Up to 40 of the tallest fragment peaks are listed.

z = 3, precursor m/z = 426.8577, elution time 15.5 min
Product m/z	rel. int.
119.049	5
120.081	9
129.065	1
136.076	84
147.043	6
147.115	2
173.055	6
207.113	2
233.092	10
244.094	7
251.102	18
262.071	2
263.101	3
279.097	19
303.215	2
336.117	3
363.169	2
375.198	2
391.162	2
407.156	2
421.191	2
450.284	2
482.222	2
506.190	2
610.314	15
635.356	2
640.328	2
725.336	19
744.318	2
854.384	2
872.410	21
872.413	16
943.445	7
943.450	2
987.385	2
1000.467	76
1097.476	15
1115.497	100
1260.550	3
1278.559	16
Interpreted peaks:
immonium F	120.081
GA internal	129.065
immonium Y	136.076
y1	147.115
DG internal	173.055
DGA internal	244.094
a2	251.102
FD internal	263.101
b2	279.097
y2	303.215
b3	336.117
y5²⁺	363.169
DGAF internal	391.162
b4	407.156
y3	450.284
y4	610.314
y5	725.336
y6-H2O	854.384
y6	872.410
y7	943.445
y8	1000.467
y9-H2O	1097.476
y9	1115.497
p	1278.559
First choice: YDGAFDC(+57.02)FRK
Assignment confidence: firm, 99%
Chemical formula: C57H79N15O17S | Calculated mass: 1277.5499 Da | Backbone bonds with an ion: 9 of 9 | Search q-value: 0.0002 | Neutral mass: 1277.551 Da | Order not fixed by the main ion series: none

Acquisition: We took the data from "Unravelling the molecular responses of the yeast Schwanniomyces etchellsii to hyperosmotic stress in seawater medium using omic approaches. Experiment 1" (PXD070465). The sample: organism: Schwanniomyces etchellsii; strain: CECT 11406; material: yeast cells. Proteolytic enzyme: trypsin. The mass spectrometer was TripleTOF 6600+.